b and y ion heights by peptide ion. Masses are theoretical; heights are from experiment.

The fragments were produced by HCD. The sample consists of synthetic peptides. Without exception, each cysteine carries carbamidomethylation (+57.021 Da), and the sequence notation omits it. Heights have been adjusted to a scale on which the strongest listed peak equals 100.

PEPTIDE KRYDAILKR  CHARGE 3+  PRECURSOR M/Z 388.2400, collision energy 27
(143.105 | 1) (b2 2+)
(152.111 | 1) (y2 2+)
(175.119 | 19) (y1)
(208.653 | 11) (y3 2+)
(224.637 | 1) (b3 2+)
(265.195 | 9) (y4 2+)
(282.150 | 13) (b4 2+)
(285.203 | 2) (b2)
(300.713 | 22) (y5 2+)
(303.214 | 30) (y2)
(317.669 | 7) (b5 2+)
(358.227 | 1) (y6 2+)
(374.211 | 8) (b6 2+)
(416.298 | 100) (y3)
(430.753 | 1) (b7 2+)
(439.758 | 1) (y7 2+)
(448.267 | 2) (b3)
(494.801 | 1) (b8 2+)
(517.809 | 6) (y8 2+)
(529.382 | 15) (y4)
(563.294 | 19) (b4)
(600.419 | 10) (y5)
(634.331 | 24) (b5)
(715.446 | 1) (y6)
(747.415 | 9) (b6)
(860.499 | 2) (b7)
(878.509 | 1) (y7)

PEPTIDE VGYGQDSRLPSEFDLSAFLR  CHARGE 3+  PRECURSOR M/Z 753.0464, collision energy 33
(157.097 | 16) (b2)
(175.119 | 29) (y1)
(288.203 | 6) (y2)
(320.160 | 7) (b3)
(377.182 | 5) (b4)
(506.309 | 13) (y4)
(593.341 | 51) (y5)
(641.327 | 6) (y11 2+)
(706.425 | 48) (y6)
(819.436 | 58) (y14 2+)
(821.452 | 37) (y7)
(863.401 | 13) (b8)
(876.949 | 40) (y15 2+)
(940.979 | 24) (y16 2+)
(968.520 | 26) (y8)
(969.489 | 100) (y17 2+)
(1051.021 | 18) (y18 2+)
(1079.532 | 64) (y19 2+)
(1184.595 | 8) (y10)
(1281.647 | 13) (y11)

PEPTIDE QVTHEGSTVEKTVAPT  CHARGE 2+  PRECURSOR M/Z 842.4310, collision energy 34
(120.066 | 2) (y1)
(217.118 | 100) (y2)
(228.134 | 7) (b2)
(288.155 | 18) (y3)
(329.182 | 9) (b3)
(466.241 | 5) (b4)
(595.283 | 8) (b5)
(598.799 | 2) (b11 2+)
(616.366 | 2) (y6)
(649.323 | 7) (b12 2+)
(652.305 | 3) (b6)
(678.344 | 1) (y13 2+)
(698.857 | 2) (b13 2+)
(728.868 | 1) (y14 2+)
(734.376 | 2) (b14 2+)
(739.337 | 4) (b7)
(745.409 | 2) (y7)
(840.385 | 5) (b8)
(939.453 | 6) (b9)
(1068.496 | 22) (b10)
(1196.591 | 3) (b11)
(1297.638 | 1) (b12)
(1396.707 | 2) (b13)
(1467.744 | 4) (b14)

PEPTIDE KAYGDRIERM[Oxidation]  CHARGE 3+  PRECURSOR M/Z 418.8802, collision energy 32
(166.053 | 6) (y1)
(200.139 | 2) (b2)
(322.154 | 4) (y2)
(346.180 | 2) (b6 2+)
(360.695 | 13) (y5 2+)
(363.203 | 2) (b3)
(418.208 | 2) (y6 2+)
(446.719 | 13) (y7 2+)
(451.197 | 5) (y3)
(467.243 | 22) (b8 2+)
(528.251 | 45) (y8 2+)
(535.251 | 3) (b5)
(563.769 | 100) (y9 2+)
(564.281 | 67) (y4)
(892.431 | 2) (y7)

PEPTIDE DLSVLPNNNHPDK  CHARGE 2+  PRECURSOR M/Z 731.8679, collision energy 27
(147.113 | 1) (y1)
(229.118 | 10) (b2)
(316.150 | 15) (b3)
(359.193 | 11) (y3)
(415.219 | 23) (b4)
(468.220 | 14) (y8 2+)
(496.251 | 2) (y4)
(524.762 | 13) (y9 2+)
(528.303 | 9) (b5)
(574.296 | 4) (y10 2+)
(610.294 | 1) (y5)
(617.812 | 12) (y11 2+)
(625.356 | 1) (b6)
(658.815 | 1) (b12 2+)
(674.354 | 2) (y12 2+)
(724.337 | 1) (y6)
(838.380 | 3) (y7)
(935.433 | 100) (y8)
(1048.517 | 24) (y9)
(1104.543 | 4) (b10)
(1147.585 | 5) (y10)
(1234.617 | 5) (y11)
(1316.623 | 1) (b12)